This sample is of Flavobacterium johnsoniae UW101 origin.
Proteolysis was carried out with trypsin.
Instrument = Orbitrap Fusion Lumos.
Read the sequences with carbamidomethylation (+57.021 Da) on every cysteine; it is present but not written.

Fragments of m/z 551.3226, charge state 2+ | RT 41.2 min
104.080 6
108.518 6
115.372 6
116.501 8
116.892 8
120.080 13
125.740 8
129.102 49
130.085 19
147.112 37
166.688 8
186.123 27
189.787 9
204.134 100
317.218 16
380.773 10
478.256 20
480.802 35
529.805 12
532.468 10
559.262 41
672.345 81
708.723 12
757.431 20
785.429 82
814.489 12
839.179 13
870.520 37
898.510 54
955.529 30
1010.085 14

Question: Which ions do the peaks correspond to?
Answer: [(204.134, "y2"), (785.429, "b6"), (672.345, "b5"), (898.510, "b7"), (129.102, "y1-H2O"), (559.262, "b4"), (870.520, "a7"), (147.112, "y1"), (480.802, "y8^2"), (955.529, "b8"), (186.123, "y2-H2O"), (757.431, "a6"), (130.085, "y1-NH3"), (317.218, "y3"), (120.080, "immonium F")]

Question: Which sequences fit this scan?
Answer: [+26.0157]-DRFNILLGK, 85%

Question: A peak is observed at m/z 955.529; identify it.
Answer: Ion: b8. m/z: 955.529. Corresponds to the first 8 residues (DRFNILLG), charge 1+.

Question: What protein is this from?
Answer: Cell cycle protein (Fjoh_1454, A5FJY8), residues 253 to 261.